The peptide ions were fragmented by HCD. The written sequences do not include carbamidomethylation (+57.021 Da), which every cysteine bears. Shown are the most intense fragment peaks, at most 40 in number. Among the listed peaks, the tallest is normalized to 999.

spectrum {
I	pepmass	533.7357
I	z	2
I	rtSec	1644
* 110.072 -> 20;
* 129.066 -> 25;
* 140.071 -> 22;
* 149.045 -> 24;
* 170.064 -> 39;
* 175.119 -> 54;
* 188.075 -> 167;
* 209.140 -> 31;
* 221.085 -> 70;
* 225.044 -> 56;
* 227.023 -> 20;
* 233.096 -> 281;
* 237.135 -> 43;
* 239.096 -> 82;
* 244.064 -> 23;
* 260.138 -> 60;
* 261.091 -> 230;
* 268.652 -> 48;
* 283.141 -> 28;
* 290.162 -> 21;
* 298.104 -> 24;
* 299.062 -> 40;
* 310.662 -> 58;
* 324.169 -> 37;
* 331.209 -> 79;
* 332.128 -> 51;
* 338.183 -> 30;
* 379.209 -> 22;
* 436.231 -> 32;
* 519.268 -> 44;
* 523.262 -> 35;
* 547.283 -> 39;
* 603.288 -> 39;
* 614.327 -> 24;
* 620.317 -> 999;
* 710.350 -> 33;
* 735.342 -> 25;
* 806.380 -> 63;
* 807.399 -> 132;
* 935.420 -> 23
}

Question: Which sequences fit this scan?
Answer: MEADPGQYR (0.99)

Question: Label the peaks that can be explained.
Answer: 175.119 y1 | 233.096 a2 | 261.091 b2 | 283.141 internal PGQ | 310.662 y5²⁺ | 332.128 b3 | 338.183 y2 | 523.262 y4 | 603.288 y5-NH3 | 620.317 y5 | 735.342 y6 | 806.380 y7 | 935.420 y8

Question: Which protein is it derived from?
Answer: Basigin (BSG, P35613), residues 292 to 300.

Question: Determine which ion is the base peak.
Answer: m/z 620.317 is assigned as y5, that is, the last 5 residues (PGQYR), charge 1+.

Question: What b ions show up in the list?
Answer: b2 and b3.

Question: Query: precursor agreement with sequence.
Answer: By calculation the m/z is 533.7347, which means an error of +1.8 ppm.